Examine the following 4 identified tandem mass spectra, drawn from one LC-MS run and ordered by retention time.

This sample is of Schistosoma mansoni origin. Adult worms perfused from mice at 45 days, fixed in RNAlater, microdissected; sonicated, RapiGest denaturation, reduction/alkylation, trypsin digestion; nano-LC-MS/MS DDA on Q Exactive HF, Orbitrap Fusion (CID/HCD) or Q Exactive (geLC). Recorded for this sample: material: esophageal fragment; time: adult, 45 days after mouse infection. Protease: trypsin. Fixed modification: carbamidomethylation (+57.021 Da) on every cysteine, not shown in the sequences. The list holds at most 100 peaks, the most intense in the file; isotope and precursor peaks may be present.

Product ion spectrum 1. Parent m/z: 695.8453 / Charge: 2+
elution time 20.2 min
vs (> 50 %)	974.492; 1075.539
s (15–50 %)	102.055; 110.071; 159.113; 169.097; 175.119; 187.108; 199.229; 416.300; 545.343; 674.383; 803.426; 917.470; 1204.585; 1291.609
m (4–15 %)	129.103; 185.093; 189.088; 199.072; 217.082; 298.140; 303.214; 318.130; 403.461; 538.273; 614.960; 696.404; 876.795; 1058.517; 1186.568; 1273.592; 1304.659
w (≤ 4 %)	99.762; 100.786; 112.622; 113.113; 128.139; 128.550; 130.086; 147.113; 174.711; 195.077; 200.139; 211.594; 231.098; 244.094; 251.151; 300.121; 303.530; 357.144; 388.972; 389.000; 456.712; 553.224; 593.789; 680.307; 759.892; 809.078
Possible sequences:
  VSETGNEEELKR (very strong)
Elemental formula: C56H95N17O24
Calculated monoisotopic mass: 1389.6736 Da
Peak annotations:
y1	175.119
y2	303.214
y3	416.300
y4	545.343
y5	674.383
y6	803.426
y7	917.470
y8	974.492
y9	1075.539
y9^2+	538.273
y10	1204.585
y11	1291.609
b2	187.108
y9-NH3	1058.517
y10-H2O	1186.568
y10-H2O^2+	593.789
y11-H2O	1273.592
b2-H2O	169.097
b3-H2O	298.140
a2	159.113
internal SE-CO	189.088
internal SE-H2O	199.072
internal SE	217.082
internal ET	231.098
internal NE	244.094
internal SET-H2O	300.121
internal SET	318.130
E immonium	102.055

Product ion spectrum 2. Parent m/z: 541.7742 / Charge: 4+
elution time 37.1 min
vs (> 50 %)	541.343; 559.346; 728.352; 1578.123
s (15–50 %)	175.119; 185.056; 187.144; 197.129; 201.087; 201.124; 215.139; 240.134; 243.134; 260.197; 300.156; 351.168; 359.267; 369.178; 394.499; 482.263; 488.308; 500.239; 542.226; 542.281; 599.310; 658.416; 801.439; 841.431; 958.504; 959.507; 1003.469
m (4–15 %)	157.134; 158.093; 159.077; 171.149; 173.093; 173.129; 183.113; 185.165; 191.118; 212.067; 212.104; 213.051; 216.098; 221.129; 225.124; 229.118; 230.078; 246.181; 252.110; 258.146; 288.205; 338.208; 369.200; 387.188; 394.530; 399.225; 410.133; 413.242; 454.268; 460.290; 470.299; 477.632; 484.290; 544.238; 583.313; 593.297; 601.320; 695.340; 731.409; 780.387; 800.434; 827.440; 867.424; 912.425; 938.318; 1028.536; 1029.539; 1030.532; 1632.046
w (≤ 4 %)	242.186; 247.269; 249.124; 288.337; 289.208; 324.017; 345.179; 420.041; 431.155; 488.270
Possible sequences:
  EKELEM[+15.9949]QTKDEEVAEVLK (strong)
Elemental formula: C91H154N22O36S
Calculated monoisotopic mass: 2163.0617 Da
Peak annotations:
y2	260.197
y3	359.267
y4	488.308
y5	559.346
y6	658.416
y15^3+	593.297
b2	258.146
b3	387.188
y2-H2O	242.186
y4-H2O	470.299
b2-H2O	240.134
b3-H2O	369.178
b4-H2O	482.263
internal EVA	300.156
internal TKD	345.179
internal VAEV	399.225
internal AEVL	413.242

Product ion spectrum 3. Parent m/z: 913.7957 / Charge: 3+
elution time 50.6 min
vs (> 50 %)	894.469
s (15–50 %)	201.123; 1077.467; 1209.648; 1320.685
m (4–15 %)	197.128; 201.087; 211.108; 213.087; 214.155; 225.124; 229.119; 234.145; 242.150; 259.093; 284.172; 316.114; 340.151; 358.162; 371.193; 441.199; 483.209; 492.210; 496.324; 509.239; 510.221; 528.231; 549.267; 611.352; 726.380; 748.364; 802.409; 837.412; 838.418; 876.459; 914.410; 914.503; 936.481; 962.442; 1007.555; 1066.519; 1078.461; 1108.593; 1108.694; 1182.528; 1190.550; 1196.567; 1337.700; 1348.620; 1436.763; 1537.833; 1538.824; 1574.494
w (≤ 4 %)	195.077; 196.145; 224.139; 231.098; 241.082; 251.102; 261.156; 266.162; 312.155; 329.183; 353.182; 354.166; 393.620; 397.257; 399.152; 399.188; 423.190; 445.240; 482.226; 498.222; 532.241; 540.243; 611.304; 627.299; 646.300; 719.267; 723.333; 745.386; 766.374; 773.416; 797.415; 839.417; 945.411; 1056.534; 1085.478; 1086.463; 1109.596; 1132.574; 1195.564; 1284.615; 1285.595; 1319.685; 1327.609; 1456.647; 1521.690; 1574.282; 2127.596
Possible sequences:
  EVETSVENNTVTVQTTLPADDVLHK (very strong)
Elemental formula: C116H191N31O45
Calculated monoisotopic mass: 2738.3610 Da
Peak annotations:
y2	284.172
y3	397.257
y4	496.324
y5	611.352
y6	726.380
y7	797.415
y8	894.469
y9	1007.555
y10	1108.593
y11	1209.648
y12	1337.700
y14	1537.833
b2	229.119
b3	358.162
y2-H2O	266.162
y8-H2O	876.459
y12-NH3	1320.685
y21-NH3^2+	1132.574
b2-H2O	211.108
b3-H2O	340.151
b4-H2O	441.199
b5-H2O	528.231
b6-H2O	627.299
b10-H2O	1085.478
b10-NH3	1086.463
b12-H2O	1285.595
a2	201.123
internal ET-H2O	213.087
internal ET	231.098
internal TVQ	329.183
internal PADD	399.152
internal PADDV	498.222
internal PADDVL	611.304
y10 M+1	1109.596
y14 M+1	1538.824
Likely also present: QLEEMEEVSQITM[+15.9949]NK (2+), giving b2 242.150, y2 261.156, b3 371.193, y4 509.239, y7 837.412, y8 936.481

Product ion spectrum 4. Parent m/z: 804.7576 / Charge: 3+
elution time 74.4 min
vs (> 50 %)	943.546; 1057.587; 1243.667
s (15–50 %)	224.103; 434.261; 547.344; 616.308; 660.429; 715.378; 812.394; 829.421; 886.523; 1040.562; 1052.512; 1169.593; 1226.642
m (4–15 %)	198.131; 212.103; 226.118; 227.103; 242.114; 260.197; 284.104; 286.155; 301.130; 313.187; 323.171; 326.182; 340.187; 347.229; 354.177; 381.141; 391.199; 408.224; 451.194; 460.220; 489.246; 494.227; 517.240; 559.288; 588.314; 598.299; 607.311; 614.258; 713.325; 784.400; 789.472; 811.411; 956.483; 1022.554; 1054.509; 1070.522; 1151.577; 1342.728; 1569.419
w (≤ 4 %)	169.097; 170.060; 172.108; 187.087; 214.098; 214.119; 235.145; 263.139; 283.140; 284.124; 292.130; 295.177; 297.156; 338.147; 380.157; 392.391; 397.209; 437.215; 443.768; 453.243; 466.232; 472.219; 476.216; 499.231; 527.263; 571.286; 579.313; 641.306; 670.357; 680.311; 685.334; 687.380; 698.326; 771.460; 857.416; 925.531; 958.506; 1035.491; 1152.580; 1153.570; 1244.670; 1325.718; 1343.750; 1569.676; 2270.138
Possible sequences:
  GPAGAYVVNPGSVWNGPELLSSLK (very strong)
Elemental formula: C110H170N28O33
Calculated monoisotopic mass: 2411.2485 Da
Peak annotations:
y2	260.197
y3	347.229
y4	434.261
y5	547.344
y6	660.429
y7	789.472
y8	886.523
y8^2+	443.768
y9	943.546
y10	1057.587
y11	1243.667
y12	1342.728
b3	226.118
b4	283.140
b5	354.177
b6	517.240
b7	616.308
b8	715.378
b9	829.421
b12	1070.522
b13	1169.593
y7-H2O	771.460
y9-H2O	925.531
y10-NH3	1040.562
y11-NH3	1226.642
y12-NH3	1325.718
b6-H2O	499.231
b7-H2O	598.299
b9-H2O	811.411
b9-NH3	812.394
b12-H2O	1052.512
b13-H2O	1151.577
a5	326.182
a6	489.246
a7	588.314
a8	687.380
internal PA	169.097
internal NP	212.103
internal VN	214.119
internal PGS-H2O	224.103
internal PE	227.103
internal YV-CO	235.145
internal PGS	242.114
internal YV	263.139
internal GPE	284.124
internal VW	286.155
internal GAY	292.130
internal PAGA	297.156
internal WN	301.130
internal VVN	313.187
internal PEL	340.187
internal GAYV	391.199
internal GPEL	397.209
internal PAGAY	460.220
internal PGSVW	527.263
internal PAGAYV	559.288
internal PGSVWN	641.306
b13-H2O M+1	1152.580
y11 M+1	1244.670